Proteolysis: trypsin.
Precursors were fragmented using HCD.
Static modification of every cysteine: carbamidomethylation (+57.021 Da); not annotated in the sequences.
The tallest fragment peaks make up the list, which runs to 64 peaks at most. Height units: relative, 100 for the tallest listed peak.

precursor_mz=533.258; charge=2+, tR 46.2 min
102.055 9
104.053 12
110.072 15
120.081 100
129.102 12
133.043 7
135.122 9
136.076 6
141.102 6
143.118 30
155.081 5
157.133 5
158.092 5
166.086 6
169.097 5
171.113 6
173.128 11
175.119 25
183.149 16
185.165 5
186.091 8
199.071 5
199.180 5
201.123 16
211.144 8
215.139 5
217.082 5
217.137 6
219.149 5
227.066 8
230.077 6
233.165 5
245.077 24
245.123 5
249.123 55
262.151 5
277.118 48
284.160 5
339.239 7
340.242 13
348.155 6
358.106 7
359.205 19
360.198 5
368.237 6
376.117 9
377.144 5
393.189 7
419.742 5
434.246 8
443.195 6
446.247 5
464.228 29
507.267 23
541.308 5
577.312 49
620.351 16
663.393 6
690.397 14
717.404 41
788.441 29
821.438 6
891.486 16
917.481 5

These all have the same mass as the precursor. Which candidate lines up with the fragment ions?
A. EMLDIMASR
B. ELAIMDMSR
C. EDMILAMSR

Option C. The counts of b and y ions that match are 4 for A, 3 for B and 9 for C.

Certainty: high
Fragment ions:
175.119: y1 +R
262.151: y2 +S
393.189: y3 +M
464.228: y4 +A
577.312: y5 +L
690.397: y6 +I
821.438: y7 +M
245.077: b2 +ED
376.117: b3 +M
158.092: y1-NH3
245.123: y2-NH3
227.066: b2-H2O
358.106: b3-H2O
102.055: a1
217.082: a2
104.053: Imm-M